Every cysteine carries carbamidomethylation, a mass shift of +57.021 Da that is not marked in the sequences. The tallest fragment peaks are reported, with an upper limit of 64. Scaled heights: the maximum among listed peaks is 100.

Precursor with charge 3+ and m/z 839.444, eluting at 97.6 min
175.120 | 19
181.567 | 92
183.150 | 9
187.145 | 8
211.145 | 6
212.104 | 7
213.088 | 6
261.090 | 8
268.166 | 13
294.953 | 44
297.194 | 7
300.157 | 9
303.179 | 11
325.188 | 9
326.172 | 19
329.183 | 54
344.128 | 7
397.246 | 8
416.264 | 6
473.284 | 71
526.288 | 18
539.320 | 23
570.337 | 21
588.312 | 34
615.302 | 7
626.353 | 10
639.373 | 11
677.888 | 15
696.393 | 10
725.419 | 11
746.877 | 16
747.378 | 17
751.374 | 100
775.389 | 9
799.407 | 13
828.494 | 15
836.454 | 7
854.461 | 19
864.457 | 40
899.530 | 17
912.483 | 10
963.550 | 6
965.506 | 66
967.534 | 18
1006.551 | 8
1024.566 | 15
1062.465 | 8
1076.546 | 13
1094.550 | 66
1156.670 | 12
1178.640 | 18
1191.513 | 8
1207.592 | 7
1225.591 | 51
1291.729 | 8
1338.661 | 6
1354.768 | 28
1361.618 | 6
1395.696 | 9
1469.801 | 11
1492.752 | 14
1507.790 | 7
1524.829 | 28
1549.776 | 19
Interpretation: TGK[+42.0106]PLSVELGPGLMETIYDGIQR - 98%
Modifications: acetylation on K3; Chemical formula: C111H182N28O36S; Calculated monoisotopic mass: 2515.2992 Da; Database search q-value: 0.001; Protein's organism: Saccharomyces cerevisiae; Neutral mass: 2515.310 Da
Assignments: 175.12: y1, 183.15: internal PL-CO, 211.15: internal PL, 212.10: internal GPG, 261.09: internal ME, 268.17: internal K[+42.0106]P, 300.16: internal ELG, 303.18: y2, 325.19: internal GK[+42.0106]P, 329.18: b3, 397.25: internal PLSV, 416.26: y3, 473.28: y4, 526.29: internal PLSVE, 539.32: b5, 588.31: y5, 626.35: b6, 639.37: internal PLSVEL, 725.42: b7, 746.88: y13²⁺, 747.38: y13²⁺ iso1, 751.37: y6, 775.39: y14²⁺, 836.45: b8-H2O, 854.46: b8, 864.46: y7, 965.51: y8, 1006.55: b10-H2O, 1024.57: b10, 1076.55: y9-H2O, 1094.55: y9, 1178.64: b12, 1207.59: y10-H2O, 1225.59: y10, 1291.73: b13, 1395.70: y12, 1492.75: y13, 1549.78: y14

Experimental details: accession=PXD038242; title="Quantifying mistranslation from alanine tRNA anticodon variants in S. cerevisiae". The sample derives from Saccharomyces cerevisiae. Experimental condition: material: cells; medium: medium lacking leucine and uracil. For digestion, trypsin was used. Which instrument and fragmentation? Orbitrap Eclipse and HCD.